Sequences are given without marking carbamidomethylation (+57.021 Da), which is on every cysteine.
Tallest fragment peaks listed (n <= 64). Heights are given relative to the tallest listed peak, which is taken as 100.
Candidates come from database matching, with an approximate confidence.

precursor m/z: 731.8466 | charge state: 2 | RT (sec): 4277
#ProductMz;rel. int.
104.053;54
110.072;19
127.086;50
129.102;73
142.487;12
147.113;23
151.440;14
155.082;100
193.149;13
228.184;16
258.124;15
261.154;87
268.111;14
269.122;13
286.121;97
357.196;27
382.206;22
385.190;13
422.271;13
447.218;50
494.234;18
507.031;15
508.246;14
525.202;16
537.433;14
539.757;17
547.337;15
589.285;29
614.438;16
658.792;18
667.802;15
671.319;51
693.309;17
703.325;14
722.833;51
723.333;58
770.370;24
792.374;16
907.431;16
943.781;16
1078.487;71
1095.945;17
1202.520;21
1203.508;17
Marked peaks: immonium M 104.053; immonium H 110.072; a2 127.086; y1-H2O 129.102; y1 147.113; b2 155.082; a3 258.124; y2 261.154; b3-H2O 268.111; b3 286.121; a4 357.196; b4 385.190; y4 447.218; y10++ 539.757; y11++ 589.285; b13++ 658.792; y6 671.319; b7 693.309; y13++ 703.325; precursor-H2O++ 722.833; precursor-NH3++ 723.333; y7 770.370; b8 792.374; y8 907.431; y10 1078.487; b12 1202.520
Rank 1: GPMVGNHVSHAN(deam)NK (0.95)
Modifications: deamidation on N12; Monoisotopic mass: 1461.6783 Da; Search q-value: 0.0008; Neutral mass: 1461.679 Da; Order not shown by the fragments: G5-N6, S9-H10, A11-N12

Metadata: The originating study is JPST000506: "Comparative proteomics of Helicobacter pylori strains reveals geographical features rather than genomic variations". Sample conditions: organism: Helicobacter pylori. Digestion enzyme: trypsin.